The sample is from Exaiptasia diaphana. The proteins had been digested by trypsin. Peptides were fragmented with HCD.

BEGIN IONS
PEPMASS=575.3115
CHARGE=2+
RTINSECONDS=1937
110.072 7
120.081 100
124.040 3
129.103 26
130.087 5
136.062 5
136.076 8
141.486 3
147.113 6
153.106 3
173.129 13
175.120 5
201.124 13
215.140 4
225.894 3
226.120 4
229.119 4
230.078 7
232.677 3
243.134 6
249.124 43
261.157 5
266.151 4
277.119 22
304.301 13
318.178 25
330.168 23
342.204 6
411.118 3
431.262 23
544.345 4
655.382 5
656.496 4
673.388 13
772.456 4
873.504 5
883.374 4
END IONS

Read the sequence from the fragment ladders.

From precursor m/z 575.3115 and charge 2+, the neutral mass comes to 1148.608 Da.

From the C-terminus, the y series, with water plus one proton (19.018) as its origin:
y1 147.113: +128.095 = K
y2 261.157: +114.044 = N
y3 318.178: +57.021 = G
y4 431.262: +113.084 = L/I
y5 544.345: +113.083 = L/I
y6 673.388: +129.043 = E
y7 772.456: +99.068 = V
y8 873.504: +101.048 = T
Going from the last y ion to the whole peptide (MH+): 276.11 = possibly E + F (order not shown)

From these steps alone: <276.11>TVELLGNK. Any L could be I.

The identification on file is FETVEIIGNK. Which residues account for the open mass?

- FE: calculated 276.111, observed 276.11
Calculated mass 1148.608 Da; observed 1148.608 Da.

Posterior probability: 99%
Identified fragments: 147.113 = y1 | 261.157 = y2 | 318.178 = y3 | 431.262 = y4 | 544.345 = y5 | 673.388 = y6 | 772.456 = y7 | 873.504 = y8 | 277.119 = b2 | 129.103 = y1-H2O | 130.087 = y1-NH3 | 655.382 = y6-H2O | 249.124 = a2 | 173.129 = internal-TV-CO | 201.124 = internal-TV | 215.140 = internal-EI-CO | 229.119 = internal-VE | 243.134 = internal-EI | 330.168 = internal-ETV | 342.204 = internal-VEI | 120.081 = immonium F